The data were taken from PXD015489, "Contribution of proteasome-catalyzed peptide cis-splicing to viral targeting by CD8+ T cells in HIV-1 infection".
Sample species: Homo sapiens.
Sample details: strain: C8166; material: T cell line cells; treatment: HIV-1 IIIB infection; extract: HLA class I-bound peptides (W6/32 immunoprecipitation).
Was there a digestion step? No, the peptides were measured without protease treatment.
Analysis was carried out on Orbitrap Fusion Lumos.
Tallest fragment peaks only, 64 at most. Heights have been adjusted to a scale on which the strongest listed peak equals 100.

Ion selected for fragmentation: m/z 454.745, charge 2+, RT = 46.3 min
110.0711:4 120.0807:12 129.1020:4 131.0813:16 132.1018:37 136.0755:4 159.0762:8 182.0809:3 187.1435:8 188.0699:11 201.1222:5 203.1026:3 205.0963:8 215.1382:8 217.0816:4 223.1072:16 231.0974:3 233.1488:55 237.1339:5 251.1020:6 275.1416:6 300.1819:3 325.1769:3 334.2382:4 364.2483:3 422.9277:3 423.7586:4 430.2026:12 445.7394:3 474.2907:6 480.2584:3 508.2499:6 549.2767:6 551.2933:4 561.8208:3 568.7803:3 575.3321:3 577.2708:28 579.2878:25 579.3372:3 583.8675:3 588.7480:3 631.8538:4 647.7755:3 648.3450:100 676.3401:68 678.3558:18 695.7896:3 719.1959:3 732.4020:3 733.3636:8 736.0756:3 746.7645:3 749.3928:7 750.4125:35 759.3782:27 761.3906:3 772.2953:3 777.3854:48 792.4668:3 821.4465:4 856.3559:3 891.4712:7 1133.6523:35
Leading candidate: SADRFVTL, 99%
Chemical formula: C40H65N11O13
Monoisotopic mass: 907.4763 Da
Explained intensity: 65%
Cleavages seen: 6 of 7
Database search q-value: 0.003
Protein match: Protein CIP2A (CIP2A, Q8TCG1)
Protein positions: 381-388
Observed mass: 907.475 Da
Order not shown by the fragments: D3-R4
Fragment ions:
110.0711 4 unknown
120.0807 12 immonium F
129.1020 4 unknown
131.0813 16 a2
132.1018 37 y1
136.0755 4 unknown
159.0762 8 b2
182.0809 3 unknown
187.1435 8 unknown
188.0699 11 unknown
201.1222 5 int(VT)
203.1026 3 unknown
205.0963 8 unknown
215.1382 8 y2-18
217.0816 4 unknown
223.1072 16 unknown
231.0974 3 unknown
233.1488 55 y2
237.1339 5 unknown
251.1020 6 unknown
275.1416 6 unknown
300.1819 3 unknown
325.1769 3 unknown
334.2382 4 unknown
364.2483 3 unknown
422.9277 3 unknown
423.7586 4 unknown
430.2026 12 b4
445.7394 3 prec-18^2+
474.2907 6 unknown
480.2584 3 unknown
508.2499 6 unknown
549.2767 6 a5
551.2933 4 unknown
561.8208 3 unknown
568.7803 3 unknown
575.3321 3 unknown
577.2708 28 b5
579.2878 25 unknown
579.3372 3 unknown
583.8675 3 unknown
588.7480 3 unknown
631.8538 4 unknown
647.7755 3 unknown
648.3450 100 a6
676.3401 68 b6
678.3558 18 unknown
695.7896 3 unknown
719.1959 3 unknown
732.4020 3 y6-18
733.3636 8 unknown
736.0756 3 unknown
746.7645 3 unknown
749.3928 7 a7
750.4125 35 y6
759.3782 27 b7-18
761.3906 3 unknown
772.2953 3 unknown
777.3854 48 b7
792.4668 3 unknown
821.4465 4 y7
856.3559 3 unknown
891.4712 7 unknown
1133.6523 35 unknown